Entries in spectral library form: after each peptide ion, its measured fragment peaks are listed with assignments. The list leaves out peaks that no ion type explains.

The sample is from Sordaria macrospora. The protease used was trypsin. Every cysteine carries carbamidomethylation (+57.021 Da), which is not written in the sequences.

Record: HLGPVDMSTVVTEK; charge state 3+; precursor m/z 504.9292
productMz:110.072 I:20 id:imm. H
productMz:129.102 I:10 id:y(1)-H2O
productMz:130.086 I:6 id:y(1)-NH3
productMz:147.113 I:12 id:y(1)
productMz:155.082 I:2 id:int(GP)
productMz:171.112 I:2 id:int(LG)
productMz:173.128 I:8 id:int(TV-CO)
productMz:183.112 I:7 id:int(TV-H2O)
productMz:201.124 I:10 id:int(TV)
productMz:219.079 I:7 id:int(MS)
productMz:223.155 I:15 id:a(2)
productMz:251.150 I:38 id:b(2)
productMz:258.145 I:8 id:y(2)-H2O
productMz:276.154 I:8 id:y(2)
productMz:290.160 I:7 id:b(3)-H2O
productMz:300.192 I:3 id:int(TVV)
productMz:308.171 I:21 id:b(3)
productMz:312.155 I:5 id:int(PVD)
productMz:369.173 I:3 id:int(GPVD)
productMz:377.202 I:36 id:y(3)
productMz:405.223 I:8 id:b(4)
productMz:458.260 I:3 id:y(4)-H2O
productMz:476.271 I:31 id:y(4)
productMz:575.341 I:21 id:y(5)
productMz:601.308 I:6 id:b(6)-H2O
productMz:619.318 I:100 id:b(6)
productMz:676.381 I:40 id:y(6)
productMz:750.360 I:11 id:b(7)
productMz:763.417 I:35 id:y(7)
productMz:920.421 I:3 id:b(9)-H2O
ID confidence: 99%

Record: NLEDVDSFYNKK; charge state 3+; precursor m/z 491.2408
productMz:102.055 I:14 id:imm. E
productMz:120.081 I:100 id:imm. F
productMz:129.102 I:44 id:y(1)-H2O
productMz:130.086 I:14 id:y(1)-NH3
productMz:136.076 I:43 id:imm. Y
productMz:147.112 I:20 id:y(1)
productMz:187.107 I:34 id:int(DV-CO)
productMz:200.139 I:100 id:a(2)
productMz:211.107 I:12 id:b(2)-NH3
productMz:215.102 I:13 id:int(DV)
productMz:227.066 I:12 id:int(ED-H2O)
productMz:228.134 I:11 id:b(2)
productMz:243.144 I:13 id:int(NK)
productMz:245.076 I:24 id:int(ED)
productMz:275.207 I:13 id:y(2)
productMz:350.194 I:6 id:y(5)++
productMz:389.251 I:23 id:y(3)
productMz:393.710 I:20 id:y(6)++
productMz:406.206 I:8 id:int(YNK)
productMz:451.223 I:21 id:y(7)++
productMz:500.759 I:13 id:y(8)++
productMz:552.312 I:68 id:y(4)
productMz:558.271 I:22 id:y(9)++
productMz:613.789 I:33 id:y(10)-H2O++
productMz:622.790 I:12 id:y(10)++
productMz:654.293 I:9 id:b(11)-H2O++
productMz:699.382 I:26 id:y(5)
productMz:786.412 I:56 id:y(6)
productMz:883.426 I:8 id:y(7)-H2O
productMz:901.440 I:79 id:y(7)
productMz:1000.503 I:13 id:y(8)
ID confidence: 99%

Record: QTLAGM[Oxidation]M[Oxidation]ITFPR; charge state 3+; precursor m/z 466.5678
productMz:101.070 I:4 id:a(1)
productMz:120.081 I:15 id:imm. F
productMz:175.119 I:12 id:y(1)
productMz:187.144 I:3 id:int(TL-CO)
productMz:205.064 I:3 id:int(GM[Oxidation])
productMz:212.103 I:4 id:b(2)-H2O
productMz:213.087 I:3 id:b(2)-NH3
productMz:215.139 I:2 id:int(TL)
productMz:230.113 I:3 id:b(2)
productMz:255.145 I:16 id:y(2)-NH3
productMz:272.171 I:21 id:y(2)
productMz:276.102 I:4 id:int(AGM[Oxidation])
productMz:325.186 I:4 id:b(3)-H2O
productMz:326.171 I:5 id:b(3)-NH3
productMz:352.098 I:4 id:int(GM[Oxidation]M[Oxidation])
productMz:397.209 I:3 id:b(4)-NH3
productMz:419.240 I:21 id:y(3)
productMz:453.245 I:12 id:b(5)-H2O
productMz:454.228 I:6 id:b(5)-NH3
productMz:471.257 I:9 id:b(5)
productMz:520.288 I:100 id:y(4)
productMz:600.283 I:25 id:b(6)-H2O
productMz:601.269 I:5 id:b(6)-NH3
productMz:618.291 I:8 id:b(6)
productMz:633.370 I:28 id:y(5)
productMz:716.408 I:9 id:y(6)-CH4SO
productMz:747.310 I:5 id:b(7)-H2O
productMz:780.406 I:6 id:y(6)
ID confidence: 99%